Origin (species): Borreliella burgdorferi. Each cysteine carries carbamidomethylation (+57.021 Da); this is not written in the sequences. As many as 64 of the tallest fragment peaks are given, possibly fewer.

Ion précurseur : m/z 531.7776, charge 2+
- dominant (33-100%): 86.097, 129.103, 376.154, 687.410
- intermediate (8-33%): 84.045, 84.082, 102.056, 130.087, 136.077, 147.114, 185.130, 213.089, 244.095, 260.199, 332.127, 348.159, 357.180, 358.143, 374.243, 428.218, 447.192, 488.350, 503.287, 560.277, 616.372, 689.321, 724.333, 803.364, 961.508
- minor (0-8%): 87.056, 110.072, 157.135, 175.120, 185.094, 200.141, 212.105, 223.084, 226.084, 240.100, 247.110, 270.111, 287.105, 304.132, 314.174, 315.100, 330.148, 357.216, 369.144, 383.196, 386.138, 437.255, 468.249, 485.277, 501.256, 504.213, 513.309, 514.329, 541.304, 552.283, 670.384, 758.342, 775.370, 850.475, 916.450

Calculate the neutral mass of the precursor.
Taking the proton mass 1.00728 off the m/z and then multiplying by 2 gives 1061.541 Da.

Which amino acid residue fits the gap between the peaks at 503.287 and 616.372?
The gap comes to 113.085. The residue that fits is leucine or isoleucine (L/I), residue mass 113.084.

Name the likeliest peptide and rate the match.
[Acetyl]-AAFN[Deamidated]LENIK
How sure: 99%

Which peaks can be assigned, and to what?
imm. E-H2O 84.045
imm. K-NH3 84.082
imm. L/I 86.097
imm. N 87.056
imm. E 102.056
y_1-H2O 129.103
y_1-NH3 130.087
y_1 147.114
b_2 185.094
y_2 260.199
internal LEN 357.180
y_3-NH3 357.216
y_3 374.243
b_4 447.192
y_4-H2O 485.277
y_4 503.287
b_5 560.277
y_5 616.372
b_6 689.321
a_7 775.370
b_7 803.364
b_8 916.450

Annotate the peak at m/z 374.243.
The peak at m/z 374.243 is the ion y_3, which here means the last 3 residues (NIK), charge 1+.

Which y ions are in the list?
y1, y2, y3, y4 and y5.